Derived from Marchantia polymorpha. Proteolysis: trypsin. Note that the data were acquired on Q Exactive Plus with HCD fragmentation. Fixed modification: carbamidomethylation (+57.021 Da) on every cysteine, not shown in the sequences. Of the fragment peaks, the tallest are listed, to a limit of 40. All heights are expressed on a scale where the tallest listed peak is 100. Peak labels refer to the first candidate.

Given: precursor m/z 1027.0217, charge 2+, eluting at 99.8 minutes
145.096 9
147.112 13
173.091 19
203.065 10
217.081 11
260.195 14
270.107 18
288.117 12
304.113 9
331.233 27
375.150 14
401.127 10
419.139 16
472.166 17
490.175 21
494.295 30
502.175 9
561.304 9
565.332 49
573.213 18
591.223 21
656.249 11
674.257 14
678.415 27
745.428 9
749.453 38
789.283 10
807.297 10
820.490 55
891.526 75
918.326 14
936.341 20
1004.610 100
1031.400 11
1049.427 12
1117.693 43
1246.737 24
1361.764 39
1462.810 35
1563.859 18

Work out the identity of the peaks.
1004.610 [y10+]; 891.526 [y9+]; 820.490 [y8+]; 565.332 [y5+]; 1117.693 [y11+]; 1361.764 [y13+]; 749.453 [y7+]; 1462.810 [y14+]; 494.295 [y4+]; 331.233 [y3+]; 678.415 [y6+]; 1246.737 [y12+]; 490.175 [b5+]; 591.223 [b6+]; 936.341 [b9+]; 173.091 [b2+]; 1563.859 [y15+]; 270.107 [b3-H2O+]; 573.213 [b6-H2O+]; 472.166 [b5-H2O+]; 419.139 [internal-TDSD]; 918.326 [b9-H2O+]; 674.257 [b7-H2O+]; 375.150 [b4+]; 260.195 [y2+]; 147.112 [y1+]; 1049.427 [b10+]; 288.117 [b3+]; 217.081 [internal-TD]; 807.297 [b8+]; 789.283 [b8-H2O+]; 203.065 [internal-DS]; 304.113 [internal-TDS]; 145.096 [a2+]

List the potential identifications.
ATDSDTTDEILAAAIAYALK - 0.99

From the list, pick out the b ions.
b2, b3, b4, b5, b6, b8, b9 and b10.

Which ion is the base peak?
It is y10+ at m/z 1004.610: the last 10 residues (LAAAIAYALK), charge 1+.

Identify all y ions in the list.
y1, y2, y3, y4, y5, y6, y7, y8, y9, y10, y11, y12, y13, y14 and y15.

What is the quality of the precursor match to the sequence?
The m/z should be 1027.0204 in theory, so the error is +1.2 ppm.